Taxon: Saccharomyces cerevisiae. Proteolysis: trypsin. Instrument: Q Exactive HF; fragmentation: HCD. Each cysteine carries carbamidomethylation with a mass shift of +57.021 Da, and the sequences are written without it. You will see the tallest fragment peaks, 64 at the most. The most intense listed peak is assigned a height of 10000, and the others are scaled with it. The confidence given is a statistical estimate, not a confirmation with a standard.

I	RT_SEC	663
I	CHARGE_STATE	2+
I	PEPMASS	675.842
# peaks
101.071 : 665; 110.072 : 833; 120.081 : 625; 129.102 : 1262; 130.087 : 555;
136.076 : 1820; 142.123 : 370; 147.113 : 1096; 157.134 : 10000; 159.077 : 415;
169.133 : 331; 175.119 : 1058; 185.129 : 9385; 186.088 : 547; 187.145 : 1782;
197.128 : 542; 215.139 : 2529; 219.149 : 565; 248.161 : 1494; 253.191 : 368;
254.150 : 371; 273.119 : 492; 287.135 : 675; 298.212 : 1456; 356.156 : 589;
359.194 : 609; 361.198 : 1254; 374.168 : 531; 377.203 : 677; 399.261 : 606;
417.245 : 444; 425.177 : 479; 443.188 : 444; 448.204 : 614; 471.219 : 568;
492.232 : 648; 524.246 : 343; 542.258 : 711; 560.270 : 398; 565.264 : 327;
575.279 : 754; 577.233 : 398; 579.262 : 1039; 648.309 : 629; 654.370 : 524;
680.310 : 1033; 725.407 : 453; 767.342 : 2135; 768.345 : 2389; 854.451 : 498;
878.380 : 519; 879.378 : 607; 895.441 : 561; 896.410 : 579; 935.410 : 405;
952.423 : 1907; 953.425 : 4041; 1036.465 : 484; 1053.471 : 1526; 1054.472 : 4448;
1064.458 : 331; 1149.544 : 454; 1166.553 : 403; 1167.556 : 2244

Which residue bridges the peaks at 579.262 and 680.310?
For a gap of 101.048, the match is threonine (T), with residue mass 101.048.

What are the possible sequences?
AILTGQSTSDETK - 99%

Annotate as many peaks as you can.
147.113 y1 | 248.161 y2 | 377.203 y3 | 492.232 y4 | 579.262 y5 | 680.310 y6 | 767.342 y7 | 448.204 y8^2 | 952.423 y9 | 1053.471 y10 | 1166.553 y11 | 185.129 b2 | 298.212 b3 | 399.261 b4 | 129.102 y1-H2O | 130.087 y1-NH3 | 359.194 y3-H2O | 878.380 y8-NH3 | 157.134 a2 | 159.077 TG internal | 186.088 GQ internal | 187.145 LT-CO internal | 197.128 LT-H2O internal | 215.139 LT internal | 273.119 GQS internal | 287.135 TGQ internal | 374.168 TGQS internal | 101.071 imm(Q)

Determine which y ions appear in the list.
y1, y2, y3, y4, y5, y6, y7, y8, y9, y10 and y11.

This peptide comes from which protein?
Ribosome-associated molecular chaperone SSB2 (SSB2, P40150), residues 381 to 393 (shared; other genes: 1).

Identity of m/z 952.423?
That's y9 at m/z 952.423, in other words the last 9 residues (GQSTSDETK), charge 1+.

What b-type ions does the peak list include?
b2, b3 and b4.